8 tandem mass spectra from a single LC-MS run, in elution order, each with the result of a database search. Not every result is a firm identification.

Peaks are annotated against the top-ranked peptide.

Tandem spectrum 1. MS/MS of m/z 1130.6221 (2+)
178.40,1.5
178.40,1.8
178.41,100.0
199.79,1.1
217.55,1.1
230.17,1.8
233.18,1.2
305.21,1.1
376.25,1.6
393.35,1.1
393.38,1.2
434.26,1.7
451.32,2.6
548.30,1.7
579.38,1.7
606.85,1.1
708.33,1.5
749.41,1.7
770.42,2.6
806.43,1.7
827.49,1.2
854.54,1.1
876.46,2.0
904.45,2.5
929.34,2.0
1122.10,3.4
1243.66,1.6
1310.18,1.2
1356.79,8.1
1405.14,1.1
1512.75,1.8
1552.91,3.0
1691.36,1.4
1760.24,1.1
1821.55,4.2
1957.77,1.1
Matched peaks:
| m/z | ion |
|---|---|
| 305.21 | cleaved tag |
| 434.26 | b1 |
| 548.30 | b2 |
| 708.33 | b3 |
| 770.42 | y8 |
| 876.46 | a5 |
| 904.45 | b5 |
| 1122.10 | parent-NH3(2+) |
| 1356.79 | y11 |
| 1552.91 | y13 |
Candidate: (+304.21)-ENC(+57.02)PVPGK(+304.21)PGEAVAAR [90%]
Formula: C85[13C]14H164N24[15N]4O29S | Cleavages seen: 5 of 15 | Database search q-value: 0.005 | Taxon: Homo sapiens | Neutral mass: 2259.230 Da

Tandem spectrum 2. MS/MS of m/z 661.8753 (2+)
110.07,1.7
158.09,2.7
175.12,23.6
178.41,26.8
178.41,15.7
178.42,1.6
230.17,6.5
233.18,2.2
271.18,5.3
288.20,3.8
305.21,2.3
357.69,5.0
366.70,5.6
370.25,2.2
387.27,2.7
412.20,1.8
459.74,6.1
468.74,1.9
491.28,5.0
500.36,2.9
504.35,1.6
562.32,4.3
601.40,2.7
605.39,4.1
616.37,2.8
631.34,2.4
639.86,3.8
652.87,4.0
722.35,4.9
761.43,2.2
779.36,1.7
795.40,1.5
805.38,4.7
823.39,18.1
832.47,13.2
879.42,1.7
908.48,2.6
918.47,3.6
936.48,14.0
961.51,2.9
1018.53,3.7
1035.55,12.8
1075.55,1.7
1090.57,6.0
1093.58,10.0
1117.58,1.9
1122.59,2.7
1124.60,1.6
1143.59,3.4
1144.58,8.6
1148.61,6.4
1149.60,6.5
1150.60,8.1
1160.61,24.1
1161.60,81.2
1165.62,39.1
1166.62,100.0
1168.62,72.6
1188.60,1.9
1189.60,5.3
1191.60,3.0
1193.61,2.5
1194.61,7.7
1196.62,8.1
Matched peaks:
| m/z | ion |
|---|---|
| 158.09 | y1-NH3 |
| 175.12 | y1 |
| 271.18 | y2-NH3 |
| 288.20 | y2 |
| 305.21 | cleaved tag |
| 370.25 | y3-NH3 |
| 387.27 | y3 |
| 491.28 | b2 |
| 500.36 | y4 |
| 562.32 | b3 |
| 601.40 | y5 |
| 652.87 | parent-H2O(2+) |
| 722.35 | b4 |
| 761.43 | y6 |
| 795.40 | a5 |
| 805.38 | b5-H2O |
| 823.39 | b5 |
| 832.47 | y7 |
| 908.48 | a6 |
| 918.47 | b6-H2O |
| 936.48 | b6 |
| 961.51 | y8 |
| 1035.55 | b7 |
Candidate: (+304.21)-GEAC(+57.02)TIVLR [99%]
Formula: C50[13C]7H100N14[15N]2O17S | Cleavages seen: 8 of 8 | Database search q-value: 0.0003 | Taxon: Homo sapiens | Neutral mass: 1321.736 Da | Peptide ends: one end was not made by the enzyme

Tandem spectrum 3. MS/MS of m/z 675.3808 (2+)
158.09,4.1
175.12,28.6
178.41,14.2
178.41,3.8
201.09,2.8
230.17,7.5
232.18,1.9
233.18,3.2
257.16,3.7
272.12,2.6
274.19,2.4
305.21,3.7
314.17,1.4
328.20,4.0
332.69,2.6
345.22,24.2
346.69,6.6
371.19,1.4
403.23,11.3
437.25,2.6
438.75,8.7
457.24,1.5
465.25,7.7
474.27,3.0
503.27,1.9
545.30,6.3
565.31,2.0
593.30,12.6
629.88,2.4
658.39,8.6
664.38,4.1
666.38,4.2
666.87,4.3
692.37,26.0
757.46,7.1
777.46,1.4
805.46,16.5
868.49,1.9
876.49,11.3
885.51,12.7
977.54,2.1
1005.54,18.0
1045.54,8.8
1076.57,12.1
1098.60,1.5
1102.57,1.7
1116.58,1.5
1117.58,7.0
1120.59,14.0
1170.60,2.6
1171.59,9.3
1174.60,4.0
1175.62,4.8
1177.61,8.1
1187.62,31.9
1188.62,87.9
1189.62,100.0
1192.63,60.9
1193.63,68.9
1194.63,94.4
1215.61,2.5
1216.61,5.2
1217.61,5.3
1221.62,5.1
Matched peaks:
| m/z | ion |
|---|---|
| 158.09 | y1-NH3 |
| 175.12 | y1 |
| 257.16 | y2-NH3 |
| 272.12 | int AEA |
| 274.19 | y2 |
| 305.21 | cleaved tag |
| 314.17 | int IAE |
| 328.20 | y3-NH3 |
| 345.22 | y3 |
| 371.19 | int AEAV |
| 437.25 | a1 |
| 457.24 | y4-NH3 |
| 465.25 | b1 |
| 474.27 | y4 |
| 545.30 | y5 |
| 565.31 | a2 |
| 593.30 | b2 |
| 658.39 | y6 |
| 664.38 | a3 |
| 666.38 | parent-H2O(2+) |
| 666.87 | parent-NH3(2+) |
| 692.37 | b3 |
| 757.46 | y7 |
| 777.46 | a4 |
| 805.46 | b4 |
| 868.49 | y8-NH3 |
| 876.49 | b5 |
| 885.51 | y8 |
| 977.54 | a6 |
| 1005.54 | b6 |
| 1076.57 | b7 |
Candidate: (+304.21)-C(+57.02)QVIAEAVR [99%]
Formula: C51[13C]7H101N15[15N]2O17S | Cleavages seen: 8 of 8 | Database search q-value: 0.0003 | Taxon: Homo sapiens | Neutral mass: 1348.747 Da | Peptide ends: one end was not made by the enzyme

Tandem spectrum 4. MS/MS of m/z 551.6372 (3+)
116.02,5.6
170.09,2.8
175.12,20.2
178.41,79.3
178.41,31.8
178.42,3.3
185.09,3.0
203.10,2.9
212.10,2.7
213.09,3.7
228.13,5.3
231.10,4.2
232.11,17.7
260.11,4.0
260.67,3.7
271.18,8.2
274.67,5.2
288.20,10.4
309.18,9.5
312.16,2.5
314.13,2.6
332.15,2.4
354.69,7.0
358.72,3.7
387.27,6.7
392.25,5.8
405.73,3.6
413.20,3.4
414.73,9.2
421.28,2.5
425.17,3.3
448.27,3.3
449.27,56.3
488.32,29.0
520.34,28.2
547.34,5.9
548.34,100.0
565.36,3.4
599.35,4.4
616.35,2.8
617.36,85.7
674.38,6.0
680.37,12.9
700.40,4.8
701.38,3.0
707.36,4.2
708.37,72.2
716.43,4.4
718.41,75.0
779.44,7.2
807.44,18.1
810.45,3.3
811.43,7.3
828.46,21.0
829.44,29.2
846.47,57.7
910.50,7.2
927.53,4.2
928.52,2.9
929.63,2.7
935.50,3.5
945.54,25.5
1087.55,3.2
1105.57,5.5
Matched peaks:
| m/z | ion |
|---|---|
| 175.12 | y1 |
| 203.10 | int TE-CO |
| 213.09 | int TE-H2O |
| 228.13 | int VQ |
| 231.10 | int TE |
| 232.11 | int VC(+57.02)-CO |
| 260.11 | int VC(+57.02) |
| 271.18 | y2-NH3 |
| 288.20 | y2 |
| 309.18 | y5(2+) |
| 314.13 | int TET-H2O |
| 332.15 | int TET |
| 387.27 | y3 |
| 392.25 | b1 |
| 414.73 | y7-H2O(2+) |
| 421.28 | a2 |
| 449.27 | b2 |
| 488.32 | y4 |
| 520.34 | a3 |
| 548.34 | b3 |
| 599.35 | y5-H2O |
| 617.36 | y5 |
| 680.37 | a4 |
| 700.40 | y6-H2O |
| 701.38 | y6-NH3 |
| 708.37 | b4 |
| 718.41 | y6 |
| 779.44 | a5 |
| 807.44 | b5 |
| 828.46 | y7-H2O |
| 829.44 | y7-NH3 |
| 846.47 | y7 |
| 927.53 | y8-H2O |
| 928.52 | y8-NH3 |
| 935.50 | b6 |
| 945.54 | y8 |
| 1087.55 | y9-H2O |
| 1105.57 | y9 |
Candidate: (+304.21)-SGVC(+57.02)VQTETVLR [99%]
Formula: C63[13C]7H122N18[15N]2O23S | Cleavages seen: 11 of 11 | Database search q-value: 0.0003 | Taxon: Homo sapiens | Neutral mass: 1651.890 Da | Peptide ends: one end was not made by the enzyme

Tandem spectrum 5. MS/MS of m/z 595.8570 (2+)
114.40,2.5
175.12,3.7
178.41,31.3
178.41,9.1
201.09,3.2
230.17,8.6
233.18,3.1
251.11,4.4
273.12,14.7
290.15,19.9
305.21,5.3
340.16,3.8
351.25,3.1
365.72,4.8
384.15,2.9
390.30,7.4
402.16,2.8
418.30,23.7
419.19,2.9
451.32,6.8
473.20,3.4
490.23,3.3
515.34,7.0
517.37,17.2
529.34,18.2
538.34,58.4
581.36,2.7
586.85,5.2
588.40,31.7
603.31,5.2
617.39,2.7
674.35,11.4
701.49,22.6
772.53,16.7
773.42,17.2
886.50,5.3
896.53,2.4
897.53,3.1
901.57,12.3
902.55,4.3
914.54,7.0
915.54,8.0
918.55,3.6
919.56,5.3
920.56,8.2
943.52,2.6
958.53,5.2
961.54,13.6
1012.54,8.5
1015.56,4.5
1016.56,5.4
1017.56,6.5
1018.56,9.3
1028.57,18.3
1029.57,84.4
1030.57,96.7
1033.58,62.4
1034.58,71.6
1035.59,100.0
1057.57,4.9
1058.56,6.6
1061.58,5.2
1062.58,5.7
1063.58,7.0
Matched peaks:
| m/z | ion |
|---|---|
| 273.12 | y2-NH3 |
| 290.15 | y2 |
| 305.21 | cleaved tag |
| 390.30 | a1 |
| 402.16 | y3-NH3 |
| 418.30 | b1 |
| 419.19 | y3 |
| 473.20 | y4-NH3 |
| 490.23 | y4 |
| 517.37 | b2 |
| 529.34 | b7(2+) |
| 586.85 | parent-H2O(2+) |
| 588.40 | b3 |
| 603.31 | y5 |
| 674.35 | y6 |
| 701.49 | b4 |
| 772.53 | b5 |
| 773.42 | y7 |
| 901.57 | b6 |
Candidate: (+304.21)-LVALAERD [99%]
Formula: C46[13C]7H92N12[15N]2O16 | Cleavages seen: 7 of 7 | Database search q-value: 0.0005 | Taxon: Homo sapiens | Neutral mass: 1189.699 Da | Peptide ends: one end was not made by the enzyme

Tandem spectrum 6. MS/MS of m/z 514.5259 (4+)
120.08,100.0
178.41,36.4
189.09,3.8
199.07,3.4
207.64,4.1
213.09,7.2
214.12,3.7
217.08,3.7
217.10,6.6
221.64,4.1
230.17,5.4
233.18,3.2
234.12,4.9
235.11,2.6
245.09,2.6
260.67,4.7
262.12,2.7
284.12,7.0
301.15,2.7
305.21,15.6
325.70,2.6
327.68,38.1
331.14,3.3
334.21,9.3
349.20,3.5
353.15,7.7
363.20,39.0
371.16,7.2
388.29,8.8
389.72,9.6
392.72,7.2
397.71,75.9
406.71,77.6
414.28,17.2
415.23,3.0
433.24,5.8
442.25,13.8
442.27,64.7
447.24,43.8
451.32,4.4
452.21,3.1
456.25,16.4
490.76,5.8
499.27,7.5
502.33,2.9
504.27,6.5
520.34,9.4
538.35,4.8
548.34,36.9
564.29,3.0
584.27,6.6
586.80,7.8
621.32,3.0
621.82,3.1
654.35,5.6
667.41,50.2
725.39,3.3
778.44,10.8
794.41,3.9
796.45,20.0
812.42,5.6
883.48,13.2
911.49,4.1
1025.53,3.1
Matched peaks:
| m/z | ion |
|---|---|
| 120.08 | imm. F |
| 189.09 | int SE-CO |
| 199.07 | int SE-H2O |
| 213.09 | int PD |
| 214.12 | int VN |
| 217.08 | int SE |
| 217.10 | int FS(-18.01) |
| 221.64 | b1(2+) |
| 234.12 | int NF-CO |
| 235.11 | int FS |
| 260.67 | y2(2+) |
| 262.12 | int NF |
| 284.12 | int PDA |
| 301.15 | int SVN |
| 305.21 | cleaved tag |
| 325.70 | y3-NH3(2+) |
| 327.68 | b3(2+) |
| 334.21 | y3(2+) |
| 363.20 | b4(2+) |
| 371.16 | int PDAS |
| 389.72 | y4-H2O(2+) |
| 397.71 | b5-H2O(2+) |
| 406.71 | b5(2+) |
| 414.28 | a1 |
| 433.24 | y5-H2O(2+) |
| 442.27 | b1 |
| 447.24 | b6-H2O(2+) |
| 451.32 | y1 |
| 456.25 | b6(2+) |
| 502.33 | y2-H2O |
| 504.27 | b7-H2O(2+) |
| 520.34 | y2 |
| 564.29 | y7-NH3(2+) |
| 584.27 | int PDASVN |
| 586.80 | b8(2+) |
| 621.32 | b9-H2O(2+) |
| 621.82 | b9-H2O(2+) isotope |
| 654.35 | b3 |
| 667.41 | y3 |
| 725.39 | b4 |
| 778.44 | y4-H2O |
| 794.41 | b5-H2O |
| 796.45 | y4 |
| 812.42 | b5 |
| 883.48 | y5 |
| 911.49 | b6 |
| 1025.53 | b7 |
Candidate: (+304.21)-HPDASVNFSEFS(-18.01)K(+304.21) [90%]
Formula: C81[13C]14H141N19[15N]4O27 | Cleavages seen: 11 of 12 | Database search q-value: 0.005 | Taxon: Homo sapiens | Neutral mass: 2054.074 Da

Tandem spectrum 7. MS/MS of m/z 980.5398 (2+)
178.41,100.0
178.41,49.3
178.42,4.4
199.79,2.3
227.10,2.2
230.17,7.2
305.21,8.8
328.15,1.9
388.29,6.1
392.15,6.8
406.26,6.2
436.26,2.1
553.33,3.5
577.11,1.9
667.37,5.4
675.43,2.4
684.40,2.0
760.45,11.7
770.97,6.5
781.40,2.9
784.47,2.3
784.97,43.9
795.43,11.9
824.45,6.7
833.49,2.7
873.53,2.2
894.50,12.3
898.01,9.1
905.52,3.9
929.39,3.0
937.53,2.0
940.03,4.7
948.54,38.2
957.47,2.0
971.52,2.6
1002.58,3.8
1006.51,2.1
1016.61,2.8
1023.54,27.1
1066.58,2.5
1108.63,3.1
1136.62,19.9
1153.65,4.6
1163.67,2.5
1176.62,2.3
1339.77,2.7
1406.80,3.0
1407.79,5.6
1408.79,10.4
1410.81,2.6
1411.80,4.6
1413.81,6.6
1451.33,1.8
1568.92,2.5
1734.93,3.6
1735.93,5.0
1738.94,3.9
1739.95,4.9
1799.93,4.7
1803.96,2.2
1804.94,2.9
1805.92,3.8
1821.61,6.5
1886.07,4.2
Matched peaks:
| m/z | ion |
|---|---|
| 305.21 | cleaved tag |
| 328.15 | y3-CH4SO |
| 392.15 | y3 |
| 406.26 | b1 |
| 553.33 | b2 |
| 667.37 | b3 |
| 675.43 | int EIK(+304.21) |
| 760.45 | y4-CH4SO |
| 784.97 | b8(2+) |
| 795.43 | b4 |
| 824.45 | y4 |
| 833.49 | b9(2+) |
| 873.53 | y5-CH4SO |
| 894.50 | b5 |
| 898.01 | b10(2+) |
| 937.53 | y5 |
| 948.54 | parent-CH4SO(2+) |
| 971.52 | parent-H2O(2+) |
| 1002.58 | y6-CH4SO |
| 1006.51 | b6-NH3 |
| 1023.54 | b6 |
| 1066.58 | y6 |
| 1108.63 | a7 |
| 1136.62 | b7 |
| 1568.92 | b8 |
Candidate: (+304.21)-TFNQVEIK(+304.21)PEM(+15.99) [99%]
Formula: C75[13C]14H144N16[15N]4O26S | Cleavages seen: 10 of 10 | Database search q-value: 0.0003 | Taxon: Homo sapiens | Neutral mass: 1959.065 Da | Peptide ends: one end was not made by the enzyme

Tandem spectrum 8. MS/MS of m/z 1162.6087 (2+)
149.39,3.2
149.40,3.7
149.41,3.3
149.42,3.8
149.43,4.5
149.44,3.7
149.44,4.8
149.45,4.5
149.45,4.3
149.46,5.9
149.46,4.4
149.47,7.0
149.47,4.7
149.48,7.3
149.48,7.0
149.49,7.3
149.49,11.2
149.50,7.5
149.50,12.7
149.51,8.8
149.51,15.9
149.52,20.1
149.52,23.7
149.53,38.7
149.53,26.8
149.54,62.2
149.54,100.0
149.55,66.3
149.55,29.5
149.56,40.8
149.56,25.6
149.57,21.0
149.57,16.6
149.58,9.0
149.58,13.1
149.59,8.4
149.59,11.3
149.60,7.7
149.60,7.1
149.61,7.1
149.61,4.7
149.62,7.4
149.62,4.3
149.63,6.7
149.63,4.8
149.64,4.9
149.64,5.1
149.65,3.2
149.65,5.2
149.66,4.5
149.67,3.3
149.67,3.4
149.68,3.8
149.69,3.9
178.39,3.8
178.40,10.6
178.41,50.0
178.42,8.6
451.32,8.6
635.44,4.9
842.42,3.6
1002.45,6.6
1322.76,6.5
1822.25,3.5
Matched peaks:
| m/z | ion |
|---|---|
| 451.32 | y1 |
| 635.44 | y3 |
| 842.42 | b5 |
| 1002.45 | b6 |
| 1322.76 | y9 |
Candidate: (+304.21)-SYGETC(+57.02)PGLEQYAIK(+304.21) [30%]
Neutral mass: 2323.203 Da

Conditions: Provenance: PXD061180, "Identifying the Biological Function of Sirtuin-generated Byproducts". The sample analysed here came from Homo sapiens. Recorded for this sample: strain: HCT116; material: cell lysate; extract: soluble fraction after 48-58 °C heat gradient; multiplexed treatments: water control, O-acetyl-ADP-ribose, ADP-ribose, nicotinamide, NAD, AMP (1 mM each). The digesting enzyme was trypsin. The instrument was Orbitrap Fusion Lumos, and the fragmentation method was HCD.